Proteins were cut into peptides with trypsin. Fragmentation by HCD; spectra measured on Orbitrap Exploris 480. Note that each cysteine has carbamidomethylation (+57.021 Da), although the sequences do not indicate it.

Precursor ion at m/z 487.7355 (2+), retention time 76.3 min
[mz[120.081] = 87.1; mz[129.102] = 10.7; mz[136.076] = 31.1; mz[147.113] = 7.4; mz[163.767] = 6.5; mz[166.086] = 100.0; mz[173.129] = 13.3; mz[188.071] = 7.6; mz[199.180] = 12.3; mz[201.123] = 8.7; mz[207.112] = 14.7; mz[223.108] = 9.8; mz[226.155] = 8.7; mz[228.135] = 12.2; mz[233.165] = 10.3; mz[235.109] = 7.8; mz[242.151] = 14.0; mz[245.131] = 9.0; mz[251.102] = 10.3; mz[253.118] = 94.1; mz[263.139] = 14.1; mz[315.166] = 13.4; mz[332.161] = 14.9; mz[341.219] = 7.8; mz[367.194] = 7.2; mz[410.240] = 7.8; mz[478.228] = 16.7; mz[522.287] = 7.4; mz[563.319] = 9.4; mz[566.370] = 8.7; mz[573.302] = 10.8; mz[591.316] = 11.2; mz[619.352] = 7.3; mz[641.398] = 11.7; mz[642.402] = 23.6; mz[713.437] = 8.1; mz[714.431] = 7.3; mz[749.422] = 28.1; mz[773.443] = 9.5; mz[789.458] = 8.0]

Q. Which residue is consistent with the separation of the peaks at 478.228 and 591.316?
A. The spacing comes out at 113.088. That corresponds to leucine or isoleucine (L/I), residue mass 113.084.

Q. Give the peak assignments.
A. immonium F 120.081 | immonium Y 136.076 | y1 166.086 | a2 223.108 | VQ internal 228.135 | y2-H2O 235.109 | QL internal 242.151 | LM internal 245.131 | b2 251.102 | y2 253.118 | SVQ internal 315.166 | b3-H2O 332.161 | VQL internal 341.219 | b4 478.228 | a5 563.319 | b5-H2O 573.302 | b5 591.316

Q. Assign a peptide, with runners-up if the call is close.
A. YSVQLMSF, probability 99%

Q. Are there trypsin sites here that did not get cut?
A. There are none.